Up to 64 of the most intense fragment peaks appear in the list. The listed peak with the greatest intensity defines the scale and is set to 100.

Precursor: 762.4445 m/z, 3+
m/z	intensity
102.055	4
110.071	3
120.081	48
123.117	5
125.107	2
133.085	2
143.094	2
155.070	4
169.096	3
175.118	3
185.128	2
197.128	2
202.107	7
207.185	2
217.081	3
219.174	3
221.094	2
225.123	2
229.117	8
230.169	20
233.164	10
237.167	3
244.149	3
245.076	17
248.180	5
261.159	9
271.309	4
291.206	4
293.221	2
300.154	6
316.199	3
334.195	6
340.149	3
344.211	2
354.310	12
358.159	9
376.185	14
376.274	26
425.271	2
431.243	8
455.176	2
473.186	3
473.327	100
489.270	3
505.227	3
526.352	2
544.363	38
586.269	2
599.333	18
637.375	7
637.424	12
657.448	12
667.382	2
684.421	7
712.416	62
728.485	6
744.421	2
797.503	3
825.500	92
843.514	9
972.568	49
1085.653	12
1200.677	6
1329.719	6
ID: [+229.1629]-NSPAIIFIDEIDAIAPK[+229.1629]
Chance of being right: 99%
PTMs: a TMT 6/10/11-plex tag on the N-terminus and a TMT 6/10/11-plex tag on K17 | Matched intensity: 86% | From protein: vesicle-fusing ATPase (NEMVEDRAFT_v1g190325, A7SJ61) | Observed mass: 2284.312 Da
Assignments: immonium E at 102.055, immonium F at 120.081, internal-PA at 169.096, internal-AI at 185.128, internal-DE-CO at 217.081, internal-ID at 229.117, cleaved tag at 230.169, internal-IF-CO at 233.164, y2++ at 237.167, internal-DE at 245.076, internal-IF at 261.159, internal-IDA at 300.154, internal-IDE-H2O at 340.149, b1 at 344.211, internal-IDE at 358.159, internal-FID at 376.185, y1 at 376.274, b2 at 431.243, internal-DEID at 473.186, y2 at 473.327, internal-IFID at 489.270, internal-FIDE at 505.227, y3-H2O at 526.352, y3 at 544.363, b4 at 599.333, y4 at 657.448, a5 at 684.421, b5 at 712.416, y5 at 728.485, a6 at 797.503, b6 at 825.500, y6 at 843.514, b7 at 972.568, b8 at 1085.653, b9 at 1200.677, b10 at 1329.719

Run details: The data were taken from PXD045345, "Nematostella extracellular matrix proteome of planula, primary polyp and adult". The specimen is from Nematostella vectensis. Sample details: material: decellularized mesoglea (extracellular matrix). The proteins underwent trypsin digestion. Mass spectrometer: Q Exactive.